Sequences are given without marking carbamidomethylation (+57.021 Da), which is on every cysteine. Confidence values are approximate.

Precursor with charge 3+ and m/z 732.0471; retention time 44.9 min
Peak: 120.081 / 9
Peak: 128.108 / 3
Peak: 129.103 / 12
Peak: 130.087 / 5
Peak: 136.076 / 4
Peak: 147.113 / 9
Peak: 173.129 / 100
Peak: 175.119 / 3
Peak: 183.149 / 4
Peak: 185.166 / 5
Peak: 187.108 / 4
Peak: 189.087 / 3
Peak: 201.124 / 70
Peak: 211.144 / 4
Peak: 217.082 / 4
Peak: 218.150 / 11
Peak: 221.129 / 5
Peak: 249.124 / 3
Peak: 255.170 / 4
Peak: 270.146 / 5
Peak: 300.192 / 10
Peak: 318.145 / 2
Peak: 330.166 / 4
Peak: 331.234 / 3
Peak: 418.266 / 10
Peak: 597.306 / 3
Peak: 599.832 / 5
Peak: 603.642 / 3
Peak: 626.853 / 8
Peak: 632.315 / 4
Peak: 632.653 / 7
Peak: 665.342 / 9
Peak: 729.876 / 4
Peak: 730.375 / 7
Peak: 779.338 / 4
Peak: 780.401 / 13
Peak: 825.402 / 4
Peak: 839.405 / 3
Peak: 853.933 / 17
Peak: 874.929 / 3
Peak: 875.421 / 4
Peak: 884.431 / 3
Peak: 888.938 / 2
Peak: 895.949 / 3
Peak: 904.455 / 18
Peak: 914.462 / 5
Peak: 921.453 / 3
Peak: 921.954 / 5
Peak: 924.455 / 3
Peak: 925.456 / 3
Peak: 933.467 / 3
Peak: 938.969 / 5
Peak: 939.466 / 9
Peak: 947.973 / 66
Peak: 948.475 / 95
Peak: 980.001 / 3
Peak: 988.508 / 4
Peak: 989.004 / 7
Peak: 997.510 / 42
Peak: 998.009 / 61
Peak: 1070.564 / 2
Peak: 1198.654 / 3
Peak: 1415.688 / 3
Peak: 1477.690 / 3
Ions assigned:
m/z 147.11: y1
m/z 218.15: y2
m/z 331.23: y3
m/z 418.27: y4
m/z 914.46: y8
m/z 1070.56: y9
m/z 1198.65: y10
m/z 599.83: y10^2
m/z 729.88: y12^2
m/z 780.40: y13^2
m/z 853.93: y14^2
m/z 904.46: y15^2
m/z 947.97: y16^2
m/z 632.32: y16^3
m/z 997.51: y17^2
m/z 665.34: y17^3
m/z 201.12: b2
m/z 300.19: b3
m/z 888.94: b15^2
m/z 989.00: b17^2
m/z 129.10: y1-18
m/z 130.09: y1-17
m/z 895.95: y15-17^2
m/z 938.97: y16-18^2
m/z 939.47: y16-17^2
m/z 988.51: y17-18^2
m/z 173.13: a2
m/z 187.11: int(VS)
m/z 189.09: int(ST)
m/z 217.08: int(ES)
m/z 221.13: int(TF-28)
m/z 249.12: int(TF)
m/z 330.17: int(ESL)
m/z 120.08: imm(F)
m/z 136.08: imm(Y)
m/z 632.65: y16^3 isotope
m/z 730.38: y12^2 isotope
m/z 948.48: y16^2 isotope
m/z 998.01: y17^2 isotope
Proposed sequence: SLVSTFTMEKRGFYESLAK
Conf.: 0.99
Mods: none
Chemical formula: C99H156N24O30S
Monoisotopic mass: 2193.1140 Da
Error: +2.5 ppm
From protein: Pleckstrin homology domain-containing family A member 1 (PLEKHA1, Q9HB21)
Residues: 332-350

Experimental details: The sample was sourced from Homo sapiens. The fragmentation method was HCD.